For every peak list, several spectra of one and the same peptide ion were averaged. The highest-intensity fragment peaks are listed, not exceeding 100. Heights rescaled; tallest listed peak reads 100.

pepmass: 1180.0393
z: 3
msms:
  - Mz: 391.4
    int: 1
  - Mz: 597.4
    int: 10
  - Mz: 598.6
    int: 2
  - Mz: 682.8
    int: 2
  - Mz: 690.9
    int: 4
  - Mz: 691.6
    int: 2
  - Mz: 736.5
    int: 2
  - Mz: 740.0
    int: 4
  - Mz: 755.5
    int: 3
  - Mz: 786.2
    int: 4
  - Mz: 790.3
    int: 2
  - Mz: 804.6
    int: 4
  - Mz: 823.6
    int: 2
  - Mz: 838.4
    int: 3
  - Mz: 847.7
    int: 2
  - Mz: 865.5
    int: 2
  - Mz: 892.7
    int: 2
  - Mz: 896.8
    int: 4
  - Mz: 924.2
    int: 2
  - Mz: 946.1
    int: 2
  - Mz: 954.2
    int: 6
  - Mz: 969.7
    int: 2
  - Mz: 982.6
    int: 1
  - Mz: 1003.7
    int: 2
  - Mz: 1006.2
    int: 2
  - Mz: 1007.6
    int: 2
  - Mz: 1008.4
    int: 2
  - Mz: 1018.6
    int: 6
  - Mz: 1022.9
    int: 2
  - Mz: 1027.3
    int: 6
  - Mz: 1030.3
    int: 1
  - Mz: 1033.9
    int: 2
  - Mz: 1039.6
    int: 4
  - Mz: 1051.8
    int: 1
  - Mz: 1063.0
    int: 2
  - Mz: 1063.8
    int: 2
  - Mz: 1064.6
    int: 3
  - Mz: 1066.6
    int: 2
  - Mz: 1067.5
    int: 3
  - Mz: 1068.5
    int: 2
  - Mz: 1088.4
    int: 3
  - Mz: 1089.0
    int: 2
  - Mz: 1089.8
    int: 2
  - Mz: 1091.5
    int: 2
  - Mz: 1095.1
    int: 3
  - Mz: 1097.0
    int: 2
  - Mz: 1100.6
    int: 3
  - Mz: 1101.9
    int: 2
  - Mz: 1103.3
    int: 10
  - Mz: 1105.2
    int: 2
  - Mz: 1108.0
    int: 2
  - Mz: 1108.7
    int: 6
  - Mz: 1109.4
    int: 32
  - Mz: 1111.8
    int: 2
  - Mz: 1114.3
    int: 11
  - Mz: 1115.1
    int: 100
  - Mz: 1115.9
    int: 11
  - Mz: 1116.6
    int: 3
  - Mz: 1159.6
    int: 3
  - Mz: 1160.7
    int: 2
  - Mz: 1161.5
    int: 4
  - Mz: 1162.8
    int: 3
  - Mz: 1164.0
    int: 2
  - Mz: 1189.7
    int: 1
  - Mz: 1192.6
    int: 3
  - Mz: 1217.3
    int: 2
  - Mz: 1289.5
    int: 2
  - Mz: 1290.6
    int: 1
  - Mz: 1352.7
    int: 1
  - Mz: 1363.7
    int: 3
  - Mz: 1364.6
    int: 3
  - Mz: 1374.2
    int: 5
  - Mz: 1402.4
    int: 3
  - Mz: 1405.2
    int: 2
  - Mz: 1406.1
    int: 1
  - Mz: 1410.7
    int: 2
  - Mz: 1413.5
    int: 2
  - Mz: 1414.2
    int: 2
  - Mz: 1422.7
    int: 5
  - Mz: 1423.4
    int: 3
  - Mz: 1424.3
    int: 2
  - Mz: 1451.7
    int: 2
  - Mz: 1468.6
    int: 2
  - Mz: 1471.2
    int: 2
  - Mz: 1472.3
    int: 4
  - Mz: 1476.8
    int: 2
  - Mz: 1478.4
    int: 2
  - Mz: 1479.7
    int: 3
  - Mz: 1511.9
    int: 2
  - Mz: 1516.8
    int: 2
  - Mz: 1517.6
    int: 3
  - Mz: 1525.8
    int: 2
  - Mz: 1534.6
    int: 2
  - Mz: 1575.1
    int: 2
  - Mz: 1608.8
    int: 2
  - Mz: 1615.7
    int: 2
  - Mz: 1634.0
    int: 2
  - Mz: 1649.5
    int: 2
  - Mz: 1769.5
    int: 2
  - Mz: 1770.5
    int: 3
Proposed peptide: [+42.0106]-PAEEKPES[+79.9663]DEEDES[+79.9663]DDEDES[+79.9663]EEDDDSEK[+28.0313]
Confidence: probable
Not ruled out: [+42.0106]-PAEEKPES[+79.9663]DEEDES[+79.9663]DDEDESEEDDDS[+79.9663]EK[+28.0313] [unlikely]
Too few site-determining ions to place the modification firmly.
Theoretical neutral mass: 3537.0962 Da
Cleavages seen: 7 of 27
Explained peaks for the first candidate: 597.4: b5; 598.6: b5 13C; 690.9: b12-H3PO4++; 755.5: b13-H3PO4++; 865.5: y7; 954.2: b16-H3PO4++; 1018.6: b17-H3PO4++; 1039.6: y17-H3PO4++; 1067.5: b17++; 1105.2: b9; 1161.5: y9; 1192.6: y10-H3PO4; 1363.7: b11; 1364.6: b11 13C; 1478.4: b12

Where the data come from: Taxon: Arabidopsis thaliana. Peptides were fragmented with CID. MS2 resolution: low (0.5 m/z tolerance).